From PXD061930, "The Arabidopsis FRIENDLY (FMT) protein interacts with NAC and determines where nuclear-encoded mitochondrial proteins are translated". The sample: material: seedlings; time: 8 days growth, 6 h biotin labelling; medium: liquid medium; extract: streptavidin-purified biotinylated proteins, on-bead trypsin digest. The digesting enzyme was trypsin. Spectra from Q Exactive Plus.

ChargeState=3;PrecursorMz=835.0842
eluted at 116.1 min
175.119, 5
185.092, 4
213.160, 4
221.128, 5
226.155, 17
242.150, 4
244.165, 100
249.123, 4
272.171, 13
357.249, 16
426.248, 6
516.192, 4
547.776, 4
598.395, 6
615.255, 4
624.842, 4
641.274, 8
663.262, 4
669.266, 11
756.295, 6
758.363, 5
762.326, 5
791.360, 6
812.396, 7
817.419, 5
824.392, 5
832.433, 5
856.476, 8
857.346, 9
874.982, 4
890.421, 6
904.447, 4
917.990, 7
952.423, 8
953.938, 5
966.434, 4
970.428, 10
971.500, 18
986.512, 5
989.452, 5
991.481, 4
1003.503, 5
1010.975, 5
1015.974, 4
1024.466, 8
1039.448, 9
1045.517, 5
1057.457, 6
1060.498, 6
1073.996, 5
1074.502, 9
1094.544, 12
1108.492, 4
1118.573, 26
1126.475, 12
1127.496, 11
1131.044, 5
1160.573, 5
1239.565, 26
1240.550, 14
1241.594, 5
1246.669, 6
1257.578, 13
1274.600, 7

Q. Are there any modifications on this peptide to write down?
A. Yes, namely cyclisation to pyroglutamate on the N-terminus.

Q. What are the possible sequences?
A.
* (-17.03)-QYEQHSTLSSLKFDEEAAVLPK (secure, 99%)

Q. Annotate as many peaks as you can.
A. 244.165 (y2); 357.249 (y3); 598.395 (y6); 856.476 (y8); 971.500 (y9); 1118.573 (y10); 1246.669 (y11); 917.990 (y17²⁺); 986.512 (y18²⁺); 669.266 (b5); 756.295 (b6); 857.346 (b7); 970.428 (b8); 1057.457 (b9); 1257.578 (b11); 824.392 (b14²⁺); 1024.466 (b18²⁺); 1073.996 (b19²⁺); 226.155 (y2-H2O); 952.423 (b8-H2O); 1039.448 (b9-H2O); 1126.475 (b10-H2O); 1239.565 (b11-H2O); 1240.550 (b11-NH3); 758.363 (b13-NH3²⁺); 213.160 (int. VL); 242.150 (int. AAV); 1074.502 (b19²⁺ isotope)

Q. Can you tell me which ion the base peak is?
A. The peak at m/z 244.165 is the ion y2, which here means the last 2 residues (PK), charge 1+.

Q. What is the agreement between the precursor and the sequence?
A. Compared with the calculated m/z (835.0832), the error amounts to +1.2 ppm.